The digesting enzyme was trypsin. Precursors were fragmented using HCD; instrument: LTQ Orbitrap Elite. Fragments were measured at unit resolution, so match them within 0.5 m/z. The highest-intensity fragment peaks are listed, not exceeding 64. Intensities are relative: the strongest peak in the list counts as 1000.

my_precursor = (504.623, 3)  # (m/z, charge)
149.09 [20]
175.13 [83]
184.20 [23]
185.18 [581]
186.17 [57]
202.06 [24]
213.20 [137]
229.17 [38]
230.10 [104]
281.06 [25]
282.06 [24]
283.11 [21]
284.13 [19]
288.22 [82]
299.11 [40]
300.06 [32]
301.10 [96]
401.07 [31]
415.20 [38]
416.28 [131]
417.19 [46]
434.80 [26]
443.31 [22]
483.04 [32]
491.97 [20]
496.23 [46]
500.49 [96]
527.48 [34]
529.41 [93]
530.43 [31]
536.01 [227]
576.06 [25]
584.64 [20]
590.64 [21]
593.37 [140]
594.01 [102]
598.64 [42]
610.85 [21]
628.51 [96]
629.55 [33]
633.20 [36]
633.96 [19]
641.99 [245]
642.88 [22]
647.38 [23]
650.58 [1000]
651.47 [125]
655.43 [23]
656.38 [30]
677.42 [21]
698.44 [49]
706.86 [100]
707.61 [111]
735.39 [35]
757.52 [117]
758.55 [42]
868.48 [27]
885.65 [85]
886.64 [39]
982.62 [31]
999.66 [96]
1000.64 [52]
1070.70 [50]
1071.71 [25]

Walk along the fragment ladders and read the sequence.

In neutral form, the 3+ precursor at m/z 504.623 has a mass of 1510.847 Da.

Series: y; read from: C-terminus; start: water plus a proton (19.018):
y1 175.13: +156.11 = R
y2 288.22: +113.09 = L/I
y3 416.28: +128.06 = K/Q
y4 529.41: +113.13 = L/I
y5 628.51: +99.10 = V
y6 757.52: +129.01 = E
y7 885.65: +128.13 = K/Q
y8 999.66: +114.01 = N
y9 1070.70: +71.04 = A
Delta (MH+ - last y): 441.15 = an open gap

That gives (441.15 Da)AN(K/Q)EVL(K/Q)LR; these steps do not settle the rest. Each L may be isoleucine.

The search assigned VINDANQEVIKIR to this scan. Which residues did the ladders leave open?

441.15 = VIND (calculated 441.222)
The peptide's calculated mass is 1510.847 Da.

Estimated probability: 99%
Ions assigned: {"175.13": "y1", "185.18": "a2", "213.20": "b2", "288.22": "y2", "416.28": "y3", "417.19": "y3 isotope", "496.23": "b5-NH3", "500.49": "y8++", "529.41": "y4", "530.43": "y4 isotope", "536.01": "y9++", "593.37": "y10++", "628.51": "y5", "629.55": "y5 isotope", "650.58": "y11++", "706.86": "y12++", "757.52": "y6", "758.55": "y6 isotope", "885.65": "y7", "886.64": "y7 isotope", "982.62": "y8-NH3", "999.66": "y8", "1000.64": "y8 isotope", "1070.70": "y9", "1071.71": "y9 isotope"}